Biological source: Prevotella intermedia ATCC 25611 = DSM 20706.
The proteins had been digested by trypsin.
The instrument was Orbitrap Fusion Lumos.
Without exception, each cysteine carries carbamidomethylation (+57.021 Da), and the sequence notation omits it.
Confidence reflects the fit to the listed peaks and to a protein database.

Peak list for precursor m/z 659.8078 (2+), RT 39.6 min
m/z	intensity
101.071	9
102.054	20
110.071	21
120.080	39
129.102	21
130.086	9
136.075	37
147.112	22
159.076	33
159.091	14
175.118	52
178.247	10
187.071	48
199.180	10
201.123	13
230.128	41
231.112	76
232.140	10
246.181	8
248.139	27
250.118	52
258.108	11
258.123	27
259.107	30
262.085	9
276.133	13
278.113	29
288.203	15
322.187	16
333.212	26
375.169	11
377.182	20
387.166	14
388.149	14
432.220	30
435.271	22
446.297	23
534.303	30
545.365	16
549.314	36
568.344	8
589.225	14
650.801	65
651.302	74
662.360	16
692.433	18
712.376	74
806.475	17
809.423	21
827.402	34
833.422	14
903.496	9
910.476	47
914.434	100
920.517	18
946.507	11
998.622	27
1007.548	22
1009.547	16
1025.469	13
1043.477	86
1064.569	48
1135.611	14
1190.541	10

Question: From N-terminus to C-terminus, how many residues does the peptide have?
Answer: Residues: 10.

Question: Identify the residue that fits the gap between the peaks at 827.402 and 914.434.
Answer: The observed gap, 87.032, agrees with the residue mass of serine (S), 87.032.

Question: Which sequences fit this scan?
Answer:
1. QFESDYNFIR [almost certain]

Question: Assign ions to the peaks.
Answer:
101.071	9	a1
102.054	20	imm(E)
110.071	21	none
120.080	39	imm(F)
129.102	21	none
130.086	9	none
136.075	37	imm(Y)
147.112	22	none
159.076	33	none
159.091	14	none
175.118	52	y1
178.247	10	none
187.071	48	none
199.180	10	none
201.123	13	none
230.128	41	none
231.112	76	none
232.140	10	none
246.181	8	none
248.139	27	a2
250.118	52	internal YN-CO
258.108	11	none
258.123	27	b2-H2O
259.107	30	b2-NH3
262.085	9	none
276.133	13	b2
278.113	29	internal YN
288.203	15	y2
322.187	16	none
333.212	26	none
375.169	11	none
377.182	20	a3
387.166	14	b3-H2O
388.149	14	b3-NH3
432.220	30	none
435.271	22	y3
446.297	23	none
534.303	30	none
545.365	16	none
549.314	36	y4
568.344	8	none
589.225	14	b5-H2O
650.801	65	precursor-H2O 2+
651.302	74	precursor-H2O 2+ 13C
662.360	16	none
692.433	18	none
712.376	74	y5
806.475	17	none
809.423	21	none
827.402	34	y6
833.422	14	none
903.496	9	none
910.476	47	none
914.434	100	y7
920.517	18	none
946.507	11	none
998.622	27	none
1007.548	22	none
1009.547	16	none
1025.469	13	y8-H2O
1043.477	86	y8
1064.569	48	none
1135.611	14	none
1190.541	10	y9